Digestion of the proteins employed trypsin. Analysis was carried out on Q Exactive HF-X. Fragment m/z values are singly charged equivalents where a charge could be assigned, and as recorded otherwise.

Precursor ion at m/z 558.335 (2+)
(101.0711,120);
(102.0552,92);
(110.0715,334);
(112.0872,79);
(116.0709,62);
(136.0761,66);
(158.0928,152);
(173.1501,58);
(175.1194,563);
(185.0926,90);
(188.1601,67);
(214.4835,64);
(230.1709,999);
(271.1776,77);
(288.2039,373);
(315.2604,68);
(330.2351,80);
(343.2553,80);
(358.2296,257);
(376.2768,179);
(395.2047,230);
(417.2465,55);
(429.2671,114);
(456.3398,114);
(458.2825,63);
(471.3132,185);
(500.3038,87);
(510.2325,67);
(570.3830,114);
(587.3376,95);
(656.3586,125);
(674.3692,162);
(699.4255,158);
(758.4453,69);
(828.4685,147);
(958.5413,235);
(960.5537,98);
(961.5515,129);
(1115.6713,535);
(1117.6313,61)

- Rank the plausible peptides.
  [TMT6plex]-QLVEEIR
Confidence: 98%

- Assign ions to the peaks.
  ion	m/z
imm Q	101.0711
imm E	102.0552
imm R-NH3	112.0872
y1-NH3	158.0928
y1	175.1194
tag ion	230.1709
y2-NH3	271.1776
y2	288.2039
a1	330.2351
b1	358.2296
y3	417.2465
b2	471.3132
b3	570.3830
b4	699.4255
y6	758.4453
b5	828.4685
prec	1115.6713